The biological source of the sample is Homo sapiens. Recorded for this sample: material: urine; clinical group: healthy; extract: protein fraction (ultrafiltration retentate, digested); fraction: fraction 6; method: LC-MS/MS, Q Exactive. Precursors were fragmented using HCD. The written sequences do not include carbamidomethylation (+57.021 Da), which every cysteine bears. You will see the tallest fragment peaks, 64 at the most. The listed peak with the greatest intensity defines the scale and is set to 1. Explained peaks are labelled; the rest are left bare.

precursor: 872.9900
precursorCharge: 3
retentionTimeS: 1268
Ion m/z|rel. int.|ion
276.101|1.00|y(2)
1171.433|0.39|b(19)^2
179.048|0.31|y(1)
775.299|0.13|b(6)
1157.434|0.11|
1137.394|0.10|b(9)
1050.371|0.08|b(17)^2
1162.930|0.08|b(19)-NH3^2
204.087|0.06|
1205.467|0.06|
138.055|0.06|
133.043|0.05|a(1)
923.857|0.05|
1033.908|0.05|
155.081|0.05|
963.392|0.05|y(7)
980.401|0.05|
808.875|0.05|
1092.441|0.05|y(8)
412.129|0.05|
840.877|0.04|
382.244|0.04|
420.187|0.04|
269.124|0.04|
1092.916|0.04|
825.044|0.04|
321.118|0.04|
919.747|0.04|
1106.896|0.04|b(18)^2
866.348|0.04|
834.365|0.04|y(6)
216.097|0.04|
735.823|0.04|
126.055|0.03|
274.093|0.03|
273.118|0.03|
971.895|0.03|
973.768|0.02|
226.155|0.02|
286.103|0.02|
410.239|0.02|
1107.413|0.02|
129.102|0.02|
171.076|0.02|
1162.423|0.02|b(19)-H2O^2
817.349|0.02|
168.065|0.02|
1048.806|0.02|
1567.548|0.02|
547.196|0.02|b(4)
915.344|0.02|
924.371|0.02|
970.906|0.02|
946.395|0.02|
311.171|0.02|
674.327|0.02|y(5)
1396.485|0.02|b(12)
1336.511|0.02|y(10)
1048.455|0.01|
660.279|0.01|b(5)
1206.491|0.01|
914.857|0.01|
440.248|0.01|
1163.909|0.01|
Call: CDRDLDCSDGSDEEECRIEPC
Confidence: 0.98
PTMs: only the fixed ones; Chemical formula: C97H153N31O46S4; Precursor mass error: +0.5 ppm; Share of listed intensity explained: 61%; Cleavages seen: 14 of 20; Protein: CD320 antigen (CD320, Q9NPF0); Precursor neutral mass: 2615.948 Da; Residues the ladder does not order: C1-D4, C7-D9, G10-S11